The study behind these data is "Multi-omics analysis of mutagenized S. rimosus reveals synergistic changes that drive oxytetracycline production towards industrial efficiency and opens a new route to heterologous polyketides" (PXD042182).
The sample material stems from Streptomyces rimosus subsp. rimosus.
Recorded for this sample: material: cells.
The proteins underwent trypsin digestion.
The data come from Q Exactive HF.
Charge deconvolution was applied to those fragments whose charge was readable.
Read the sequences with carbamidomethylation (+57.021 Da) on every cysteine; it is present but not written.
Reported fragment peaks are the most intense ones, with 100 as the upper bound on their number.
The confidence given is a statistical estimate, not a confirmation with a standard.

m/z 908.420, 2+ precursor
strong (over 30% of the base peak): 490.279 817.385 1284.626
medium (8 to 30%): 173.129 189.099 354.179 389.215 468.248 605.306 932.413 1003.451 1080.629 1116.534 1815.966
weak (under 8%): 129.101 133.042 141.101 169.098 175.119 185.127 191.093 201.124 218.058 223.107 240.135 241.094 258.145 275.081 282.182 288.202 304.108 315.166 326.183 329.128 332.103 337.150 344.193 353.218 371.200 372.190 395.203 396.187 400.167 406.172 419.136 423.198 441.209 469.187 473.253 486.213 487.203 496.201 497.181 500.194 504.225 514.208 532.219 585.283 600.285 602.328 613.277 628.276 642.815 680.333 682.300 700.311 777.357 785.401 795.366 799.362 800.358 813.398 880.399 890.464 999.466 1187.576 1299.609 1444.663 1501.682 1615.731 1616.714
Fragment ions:
- y1 +R, 175.119
- y4 +PAF, 490.279
- y5 +D, 605.306
- y7 +PD, 817.385
- y8 +D, 932.413
- y9 +A, 1003.451
- y10 +L, 1116.534
- y11 +A, 1187.576
- y12 +P, 1284.626
- y12^2, 642.815
- y13 +C, 1444.663
- y14 +G, 1501.682
- y16 +GG, 1615.731
- b2 +SL, 201.124
- b3 +G, 258.145
- b4 +G, 315.166
- b5 +G, 372.190
- b6 +C, 532.219
- b8 +PA, 700.311
- b9 +L, 813.398
- b11 +AD, 999.466
- y4-NH3, 473.253
- y7-NH3, 800.358
- y11-H2O^2, 585.283
- b3-H2O, 240.135
- b5-H2O, 354.179
- b6-H2O, 514.208
- b8-H2O, 682.300
- a2, 173.129
- a5, 344.193
- a6, 504.225
- a9, 785.401
- internal PA, 169.098
- internal AL, 185.127
- internal GC, 218.058
- internal GGC, 275.081
- internal PAL, 282.182
- internal CPA, 329.128
- internal GGGC, 332.103
- internal PALA, 353.218
- internal PALAD, 468.248
Suggested sequence: SLGGGCPALADPDDPAFR 0.99
Calculated mass: 1814.8257 Da; Explained intensity: 78%; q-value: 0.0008; Organism: Streptomyces rimosus; Cleavage: one end was not made by the enzyme; Residues the ladder does not order: S1-L2, P12-D13, P15-F17